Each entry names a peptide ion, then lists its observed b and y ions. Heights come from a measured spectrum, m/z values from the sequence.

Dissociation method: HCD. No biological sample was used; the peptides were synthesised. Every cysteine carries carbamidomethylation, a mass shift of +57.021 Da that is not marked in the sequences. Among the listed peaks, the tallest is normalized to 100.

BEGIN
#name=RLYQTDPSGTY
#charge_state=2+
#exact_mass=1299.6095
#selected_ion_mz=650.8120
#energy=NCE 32
      m/z  Relative Annotation
  182.081        24        y1
  270.192         3        b2
  283.129        10        y2
  340.150         1        y3
  389.198         1      b6++
  427.182         1        y4
  433.256         5        b3
  437.725         2      b7++
  481.241         1      b8++
  509.751         1      b9++
  524.235        11        y5
  560.275         2     b10++
  561.314        10        b4
  639.262         1        y6
  662.362         8        b5
  777.389       100        b6
  874.442         3        b7
  961.474        16        b8
 1018.495        21        b9
 1119.543         6       b10
END

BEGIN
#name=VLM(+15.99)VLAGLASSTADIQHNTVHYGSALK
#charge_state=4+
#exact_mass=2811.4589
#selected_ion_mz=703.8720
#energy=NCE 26
      m/z  Relative Annotation
  147.113         5        y1
  213.160        33        b2
  360.195        50        b3
  459.264        26        b4
  572.348         8        b5
  613.817         9     y11++
  643.385         8        b6
  643.654        23    y18+++
  667.333        31    y19+++
  700.406        17        b7
  705.027         6    y20+++
  724.034        22    y21+++
  747.713        31    y22+++
  775.410         7        y7
  785.408        31    y23+++
  791.902        24     y14++
  818.431        18    y24+++
  827.421        32     y15++
  867.443        19    y25+++
  877.945        44     y16++
  921.461        50     y17++
  964.977       100     y18++
 1000.495        85     y19++
 1085.548        44     y21++
 1121.067        41     y22++
END

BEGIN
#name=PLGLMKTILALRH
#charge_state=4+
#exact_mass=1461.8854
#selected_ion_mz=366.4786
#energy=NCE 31
      m/z  Relative Annotation
  156.077        44        y1
  211.144        22        b2
  213.135         5      y3++
  248.653        14      y4++
  268.166        61        b3
  305.195        18      y5++
  312.178        18        y2
  361.737         5      y6++
  371.220         7      b7++
  381.250        33        b4
  412.261         6      y7++
  418.257         3    y11+++
  425.262        49        y3
  427.762         4      b8++
  476.309         9      y8++
  484.304         4      b9++
  496.299       100        y4
  512.290         5        b5
  541.829         6      y9++
  598.371         5     y10++
  609.383        86        y5
  626.882        15     y11++
  640.385         5        b6
  722.467        21        y6
  741.433         5        b7
  823.515        25        y7
  951.610         5        y8
END

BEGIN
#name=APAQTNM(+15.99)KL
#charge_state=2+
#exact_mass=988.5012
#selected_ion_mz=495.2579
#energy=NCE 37
      m/z  Relative Annotation
  132.102         7        y1
  169.097       100        b2
  240.134        18        b3
  260.197        24        y2
  368.193        10        b4
  407.232        16        y3
  459.739        29      y8++
  521.275        13        y4
  583.283         5        b6
  622.323        25        y5
  750.381        14        y6
  821.419        47        y7
  918.471         4        y8
END

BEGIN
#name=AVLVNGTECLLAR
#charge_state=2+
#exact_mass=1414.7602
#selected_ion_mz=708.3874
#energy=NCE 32
      m/z  Relative Annotation
  171.113        54        b2
  175.119         9        y1
  246.156        10        y2
  284.197        68        b3
  359.240         7        y3
  383.265         6        b4
  431.726         1      y7++
  460.237         1      y8++
  472.324         4        y4
  497.308         1        b5
  517.258         2      y9++
  554.330         1        b6
  566.793         1     y10++
  623.335         1     y11++
  632.355        14        y5
  761.397        15        y6
  784.420         1        b8
  862.445        12        y7
  919.467        43        y8
 1033.510       100        y9
 1132.578        37       y10
 1245.662        12       y11
END

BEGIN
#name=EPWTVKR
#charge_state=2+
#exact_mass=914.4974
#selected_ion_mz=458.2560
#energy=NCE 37
      m/z  Relative Annotation
  175.119        63        y1
  227.103         2        b2
  252.169         3      y4++
  303.214        38        y2
  345.208         7      y5++
  393.735        10      y6++
  402.282        46        y3
  503.330       100        y4
  689.409        78        y5
  741.393         1        b6
  786.462         3        y6
END

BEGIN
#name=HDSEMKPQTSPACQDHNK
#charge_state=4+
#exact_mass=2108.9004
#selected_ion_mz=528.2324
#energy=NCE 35
      m/z  Relative Annotation
  147.113         9        y1
  199.611        11      y3++
  253.093        64        b2
  261.156        33        y2
  398.215        20        y3
  401.169        12      y6++
  461.542        29    y12+++
  469.168        45        b4
  477.211        13      b8++
  485.214        41      y8++
  513.242        27        y4
  527.735        32      b9++
  528.730       100      y9++
  571.251        97     b10++
  600.208        44        b5
  641.300        53        y5
  655.296        63     b12++
  691.810        35     y12++
  728.303        16        b6
  801.331        52        y6
  872.368        15        y7
  969.421        29        y8
END

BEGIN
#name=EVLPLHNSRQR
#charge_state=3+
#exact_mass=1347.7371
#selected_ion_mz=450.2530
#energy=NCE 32
      m/z  Relative Annotation
  175.119        25        y1
  229.118        12        b2
  303.178         7        y2
  330.680         2      y5++
  399.210        18      y6++
  455.752        12      y7++
  504.278       100      y8++
  560.820        29      y9++
  610.355         4     y10++
END